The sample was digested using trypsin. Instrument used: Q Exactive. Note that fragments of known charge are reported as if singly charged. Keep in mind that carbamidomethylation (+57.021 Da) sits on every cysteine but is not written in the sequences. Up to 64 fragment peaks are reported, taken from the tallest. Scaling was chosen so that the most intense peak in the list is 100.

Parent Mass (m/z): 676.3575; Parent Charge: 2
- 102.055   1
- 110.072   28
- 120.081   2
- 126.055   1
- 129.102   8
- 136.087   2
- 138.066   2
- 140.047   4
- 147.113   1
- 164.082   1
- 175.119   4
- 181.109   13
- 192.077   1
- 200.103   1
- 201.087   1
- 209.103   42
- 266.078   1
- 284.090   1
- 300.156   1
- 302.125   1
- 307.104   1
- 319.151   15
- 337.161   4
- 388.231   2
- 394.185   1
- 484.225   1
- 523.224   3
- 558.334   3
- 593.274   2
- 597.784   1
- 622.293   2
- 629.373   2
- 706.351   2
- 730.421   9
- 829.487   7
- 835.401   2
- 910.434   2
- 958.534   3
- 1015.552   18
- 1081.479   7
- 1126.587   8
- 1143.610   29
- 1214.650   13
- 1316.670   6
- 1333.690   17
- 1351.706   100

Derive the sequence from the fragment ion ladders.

Precursor m/z 676.3575, charge 2+, neutral mass 1350.700 Da.

From the C-terminus, the y series, with water plus one proton (19.018) as its origin:
y1 175.119: +156.101 = R
y3 388.231: +213.112 = a gap consistent with G + R, or N + V
y5 558.334: +170.103 = a gap consistent with A + V, or G + L/I
y6 629.373: +71.039 = A
y7 730.421: +101.048 = T
y8 829.487: +99.066 = V
y9 958.534: +129.047 = E
y10 1015.552: +57.018 = G
y11 1143.610: +128.058 = Q
y12 1214.650: +71.040 = A
Taking the last y ion from MH+ leaves 137.06 = H

Reading the b ions from the N-terminus, with a proton (1.007) as the start:
b2 209.103: +208.096 = a gap consistent with A + H
b3 337.161: +128.058 = Q
b4 394.185: +57.024 = G
b5 523.224: +129.039 = E
b6 622.293: +99.069 = V

What the steps support is HAQGEVTA<170.103><213.112>R; they leave the rest open.

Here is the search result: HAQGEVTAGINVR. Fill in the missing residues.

Gap 170.103 -> GI (170.106)
Gap 213.112 -> NV (213.111)
The whole peptide comes to 1350.700 Da, against 1350.700 measured.

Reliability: confident, 99%
Annotation: {"immonium E": 102.055, "immonium H": 110.072, "y1": 175.119, "a2": 181.109, "int AQ": 200.103, "b2": 209.103, "b3-H2O": 319.151, "b3": 337.161, "y3": 388.231, "b4": 394.185, "b5": 523.224, "y5": 558.334, "b6": 622.293, "y6": 629.373, "y7": 730.421, "y8": 829.487, "y9": 958.534, "y10": 1015.552, "y11-NH3": 1126.587, "y11": 1143.610, "y12": 1214.650, "prec": 1351.706}